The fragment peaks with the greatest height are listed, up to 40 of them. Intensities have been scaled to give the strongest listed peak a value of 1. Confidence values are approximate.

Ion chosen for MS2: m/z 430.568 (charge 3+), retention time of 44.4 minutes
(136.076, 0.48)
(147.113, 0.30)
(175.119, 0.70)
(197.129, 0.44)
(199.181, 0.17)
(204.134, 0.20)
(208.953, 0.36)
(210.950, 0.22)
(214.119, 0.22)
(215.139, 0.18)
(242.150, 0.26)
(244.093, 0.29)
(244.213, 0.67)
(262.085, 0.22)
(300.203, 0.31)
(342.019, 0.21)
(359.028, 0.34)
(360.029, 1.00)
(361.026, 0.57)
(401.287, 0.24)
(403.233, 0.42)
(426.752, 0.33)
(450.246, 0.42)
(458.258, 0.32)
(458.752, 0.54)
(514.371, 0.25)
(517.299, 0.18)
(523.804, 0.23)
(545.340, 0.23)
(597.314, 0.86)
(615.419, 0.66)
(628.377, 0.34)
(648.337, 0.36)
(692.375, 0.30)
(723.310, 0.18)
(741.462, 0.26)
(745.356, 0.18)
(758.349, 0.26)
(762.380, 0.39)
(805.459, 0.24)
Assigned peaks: y1 at 175.119, y4 at 545.340, y5 at 692.375, y6 at 805.459, y6 2+ at 403.233, y8 2+ at 523.804, b3 at 244.093, b7 at 745.356, y5-CH4SO at 628.377, y6-CH4SO at 741.462, y7-H2O 2+ at 458.258, y7-NH3 2+ at 458.752
Best hit: GGELQIM[+15.9949]ELKR
Confidence in the match: 0.99
Chemical formula: C54H96N16O18S
Calculated monoisotopic mass: 1288.6809 Da
Share of listed intensity explained: 28%
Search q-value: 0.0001
Taxon: Entamoeba histolytica

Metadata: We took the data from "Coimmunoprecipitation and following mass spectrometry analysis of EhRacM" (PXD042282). Sample species: Entamoeba histolytica HM-1:IMSS. Enzymatic digestion was performed using trypsin. Spectra were acquired on Orbitrap Fusion Lumos.